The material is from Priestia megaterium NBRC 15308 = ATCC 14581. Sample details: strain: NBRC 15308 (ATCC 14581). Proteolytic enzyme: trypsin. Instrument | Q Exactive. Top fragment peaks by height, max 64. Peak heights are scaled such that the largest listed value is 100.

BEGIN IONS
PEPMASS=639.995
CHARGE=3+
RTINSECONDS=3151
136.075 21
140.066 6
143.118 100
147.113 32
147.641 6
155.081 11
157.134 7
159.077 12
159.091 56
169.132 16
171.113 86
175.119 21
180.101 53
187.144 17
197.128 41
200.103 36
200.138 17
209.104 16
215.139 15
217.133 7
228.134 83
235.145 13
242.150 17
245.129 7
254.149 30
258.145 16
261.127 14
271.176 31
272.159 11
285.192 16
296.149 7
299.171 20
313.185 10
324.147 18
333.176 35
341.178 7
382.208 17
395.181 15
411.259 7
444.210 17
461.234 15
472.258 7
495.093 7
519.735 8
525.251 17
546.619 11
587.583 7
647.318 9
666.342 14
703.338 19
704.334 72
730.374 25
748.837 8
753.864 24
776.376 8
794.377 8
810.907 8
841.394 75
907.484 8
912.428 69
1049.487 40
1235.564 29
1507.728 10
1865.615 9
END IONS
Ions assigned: 147.11 = y1, 333.18 = y3, 461.23 = y4, 647.32 = y5, 704.33 = y6, 841.39 = y7, 912.43 = y8, 1049.49 = y9, 525.25 = y9++, 1235.56 = y10, 703.34 = y12++, 753.86 = y13++, 171.11 = b2, 228.13 = b3, 299.17 = b4, 258.15 = y2-H2O, 444.21 = y4-NH3, 143.12 = a2, 200.14 = a3, 271.18 = a4, 159.08 = int TG, 187.14 = int IT-CO, 197.13 = int IT-H2O, 200.10 = int AGA, 209.10 = int HA, 215.14 = int IT, 242.15 = int GAI, 254.15 = int ITG-H2O, 272.16 = int ITG, 296.15 = int WH-CO, 313.19 = int AGAI, 324.15 = int WH, 395.18 = int WHA, 159.09 = W immonium
Peptide call: VAGAITGLWHAHGWQGEK
P(correct): 0.99
Not ruled out: none close
Theoretical neutral mass: 1916.9646 Da
Matched intensity: 75%
Protein match: Phenylalanine--tRNA ligase beta subunit (pheT, A0A0B6B011)
Residues: 600-617
Precursor neutral mass: 1916.963 Da